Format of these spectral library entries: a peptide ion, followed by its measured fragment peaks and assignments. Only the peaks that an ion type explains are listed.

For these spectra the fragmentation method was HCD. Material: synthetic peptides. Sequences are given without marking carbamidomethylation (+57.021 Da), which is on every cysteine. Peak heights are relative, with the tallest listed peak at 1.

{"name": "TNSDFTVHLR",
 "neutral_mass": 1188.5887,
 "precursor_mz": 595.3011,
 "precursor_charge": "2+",
 "peaks": [[586.790,1.00,"parent-NH3(2+)"],[586.296,0.87,"parent-H2O(2+)"],[974.505,0.74,"y8"],[772.446,0.55,"y6"],[216.098,0.47,"b2"],[625.377,0.41,"y5"],[487.756,0.36,"y8(2+)"],[425.261,0.35,"y3"],[887.472,0.30,"y7"],[544.778,0.30,"y9(2+)"],[524.330,0.25,"y4"],[418.156,0.21,"b4"],[303.129,0.14,"b3"],[175.119,0.13,"y1"],[288.203,0.13,"y2"],[478.751,0.11,"y8-H2O(2+)"],[400.146,0.07,"b4-H2O"],[1015.482,0.07,"b9"],[401.130,0.06,"b4-NH3"],[386.725,0.06,"y6(2+)"],[565.226,0.06,"b5"],[902.403,0.06,"b8"],[199.071,0.05,"b2-NH3"],[536.267,0.05,"y9-NH3(2+)"],[747.330,0.04,"b7-H2O"],[535.773,0.04,"y9-H2O(2+)"],[188.103,0.04,"a2"]]}
Est. probability: 99%